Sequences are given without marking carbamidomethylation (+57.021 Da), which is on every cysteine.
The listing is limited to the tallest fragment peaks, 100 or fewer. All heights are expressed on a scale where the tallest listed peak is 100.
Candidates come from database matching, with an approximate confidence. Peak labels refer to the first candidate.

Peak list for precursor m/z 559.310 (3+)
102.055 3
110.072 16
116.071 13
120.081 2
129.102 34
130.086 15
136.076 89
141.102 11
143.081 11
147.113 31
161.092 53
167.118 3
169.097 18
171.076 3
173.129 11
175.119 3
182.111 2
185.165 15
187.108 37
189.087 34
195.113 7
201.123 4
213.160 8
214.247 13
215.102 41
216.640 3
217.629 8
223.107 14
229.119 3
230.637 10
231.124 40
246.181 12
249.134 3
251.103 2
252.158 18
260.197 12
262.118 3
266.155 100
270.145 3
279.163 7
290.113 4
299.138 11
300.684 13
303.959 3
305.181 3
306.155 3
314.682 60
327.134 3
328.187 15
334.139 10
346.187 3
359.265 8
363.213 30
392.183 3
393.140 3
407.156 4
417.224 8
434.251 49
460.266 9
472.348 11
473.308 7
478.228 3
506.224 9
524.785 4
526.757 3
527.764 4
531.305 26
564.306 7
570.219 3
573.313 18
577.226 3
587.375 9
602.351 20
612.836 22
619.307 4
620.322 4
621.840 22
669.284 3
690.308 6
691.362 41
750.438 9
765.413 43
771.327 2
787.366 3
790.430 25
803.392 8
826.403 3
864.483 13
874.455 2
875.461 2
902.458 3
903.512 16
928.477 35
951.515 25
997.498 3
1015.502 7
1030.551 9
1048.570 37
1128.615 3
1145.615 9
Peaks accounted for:
m/z 147.113: y(1) +K
m/z 246.181: y(2) +V
m/z 359.265: y(3) +L
m/z 472.348: y(4) +I
m/z 587.375: y(5) +D
m/z 750.438: y(6) +Y
m/z 864.483: y(7) +N
m/z 951.515: y(8) +S
m/z 1048.570: y(9) +P
m/z 524.785: y(9)^2
m/z 1145.615: y(10) +P
m/z 573.313: y(10)^2
m/z 621.840: y(11)^2 +P
m/z 363.213: b(3) +KHP
m/z 182.111: b(3)^2
m/z 434.251: b(4) +A
m/z 217.629: b(4)^2
m/z 531.305: b(5) +P
m/z 266.155: b(5)^2
m/z 314.682: b(6)^2 +P
m/z 765.413: b(14)^2
m/z 129.102: y(1)-H2O
m/z 130.086: y(1)-NH3
m/z 1030.551: y(9)-H2O
m/z 564.306: y(10)-H2O^2
m/z 612.836: y(11)-H2O^2
m/z 249.134: b(2)-NH3
m/z 346.187: b(3)-NH3
m/z 417.224: b(4)-NH3
m/z 141.102: PA-CO internal
m/z 167.118: PP-CO internal
m/z 169.097: PA internal
m/z 185.165: LV-CO internal
m/z 195.113: PP internal
m/z 201.123: DI-CO internal
m/z 213.160: LV internal
m/z 229.119: DI internal
m/z 306.155: HPA internal
m/z 392.183: YDI internal
m/z 393.140: NYD internal
m/z 506.224: NYDI internal
m/z 577.226: PSNYD internal
m/z 690.308: PSNYDI internal
m/z 110.072: H immonium
m/z 136.076: Y immonium
Best candidate: KHPAPPPSNYDILVK
Estimated confidence: 99%
Monoisotopic mass: 1674.9093 Da; Matched intensity: 58%; Backbone bonds with an ion: 12 of 14; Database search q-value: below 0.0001; Protein match: Exosome complex exonuclease RRP44 (Dis3, Q9CSH3); Organism: Mus musculus; Stretches of unproven order: K1-P3

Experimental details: organism=Mus musculus. Sample conditions: strain: mHippoE-2; material: hippocampal cell line lysate; extract: RNA pulldown, streptavidin-agarose, biotin elution. The sample was digested using trypsin. MS/MS acquired on Q Exactive HF.